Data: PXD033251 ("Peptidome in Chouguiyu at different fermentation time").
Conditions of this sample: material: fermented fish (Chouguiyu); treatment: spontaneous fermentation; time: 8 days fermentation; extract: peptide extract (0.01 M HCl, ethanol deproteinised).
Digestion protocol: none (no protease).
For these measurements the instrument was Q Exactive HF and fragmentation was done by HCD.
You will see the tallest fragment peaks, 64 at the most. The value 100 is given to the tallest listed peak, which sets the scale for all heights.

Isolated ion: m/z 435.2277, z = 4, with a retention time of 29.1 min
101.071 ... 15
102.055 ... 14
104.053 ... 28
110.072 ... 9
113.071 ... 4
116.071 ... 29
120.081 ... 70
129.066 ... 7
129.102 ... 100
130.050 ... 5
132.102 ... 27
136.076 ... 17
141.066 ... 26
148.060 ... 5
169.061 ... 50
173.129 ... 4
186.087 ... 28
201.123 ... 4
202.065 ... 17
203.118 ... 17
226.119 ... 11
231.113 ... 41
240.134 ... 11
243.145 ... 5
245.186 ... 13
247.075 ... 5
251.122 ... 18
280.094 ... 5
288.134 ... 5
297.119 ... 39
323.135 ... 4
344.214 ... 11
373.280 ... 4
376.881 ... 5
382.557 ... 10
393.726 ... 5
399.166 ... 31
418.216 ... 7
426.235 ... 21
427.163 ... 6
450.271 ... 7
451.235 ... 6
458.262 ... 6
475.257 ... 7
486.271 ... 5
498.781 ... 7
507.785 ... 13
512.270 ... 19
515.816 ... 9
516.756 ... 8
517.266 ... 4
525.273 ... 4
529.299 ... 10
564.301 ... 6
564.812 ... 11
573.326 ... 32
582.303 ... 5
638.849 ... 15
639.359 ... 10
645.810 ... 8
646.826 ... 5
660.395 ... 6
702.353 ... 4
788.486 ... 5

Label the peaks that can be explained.
- y1, 132.102
- y2, 245.186
- y3, 373.280
- y6, 660.395
- y7, 788.486
- y9++, 515.816
- y9+++, 344.214
- y10++, 573.326
- y10+++, 382.557
- y11++, 638.849
- y11+++, 426.235
- y12+++, 475.257
- y10-NH3++, 564.812
- b2-H2O, 169.061
- b3-H2O, 297.119
- a1, 102.055
- SEKL internal, 458.262
- imm. Q, 101.071
- imm. M, 104.053
- imm. F, 120.081

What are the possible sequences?
EGQFMDNKKASEKLL
Posterior probability: 0.99
Competing matches: none found

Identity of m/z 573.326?
m/z 573.326 corresponds to y10++, i.e. the last 10 residues (DNKKASEKLL), charge 2+.